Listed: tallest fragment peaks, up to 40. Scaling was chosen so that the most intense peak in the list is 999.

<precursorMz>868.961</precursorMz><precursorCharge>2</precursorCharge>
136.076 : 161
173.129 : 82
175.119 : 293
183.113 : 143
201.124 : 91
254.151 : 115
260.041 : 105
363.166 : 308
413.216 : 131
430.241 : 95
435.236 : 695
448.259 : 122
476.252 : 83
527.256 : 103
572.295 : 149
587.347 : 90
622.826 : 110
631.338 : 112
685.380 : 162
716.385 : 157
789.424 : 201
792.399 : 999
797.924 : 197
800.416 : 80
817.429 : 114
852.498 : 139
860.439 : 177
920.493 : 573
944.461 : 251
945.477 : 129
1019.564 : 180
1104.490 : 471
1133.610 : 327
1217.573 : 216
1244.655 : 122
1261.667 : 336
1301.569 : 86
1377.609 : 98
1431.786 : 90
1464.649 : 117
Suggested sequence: AAYGIQNVKPQSYAAR
Confidence in the match: very high
Mods: none; Formula: C77H121N23O23; Monoisotopic mass: 1735.9006 Da; Intensity explained: 58%; Bond coverage: 9 of 15; Protein: UPF0182 protein FRAAL6027 (FRAAL6027, Q0RD23); Residues: 329-344; Organism: Frankia alni; Precursor neutral mass: 1735.907 Da
Fragment matches:
175.119,y1
792.399,y7
920.493,y8
1019.564,y9
1133.610,y10
1261.667,y11
631.338,y11++
1431.786,y13
716.385,y13++
797.924,y14++
363.166,b4
476.252,b5
817.429,b8
1244.655,y11-NH3
622.826,y11-NH3++
448.259,a5
789.424,a8
860.439,precursor-NH3++
413.216,internal GIQN
136.076,imm. Y
Probably mixed in: VTASC[+57.0215]IC[+57.0215]GSDLHPYR (2+, m/z 868.40): b2 201.124, y3 435.236, y4 572.295, y5 685.380, y8 944.461, y9 1104.490, y10 1217.573, b12 1301.569, y11 1377.609

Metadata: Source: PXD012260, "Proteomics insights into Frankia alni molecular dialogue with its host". The sample is from Frankia alni ACN14a. The sample: strain: ACN14a. Digested with trypsin. Which instrument? Q Exactive.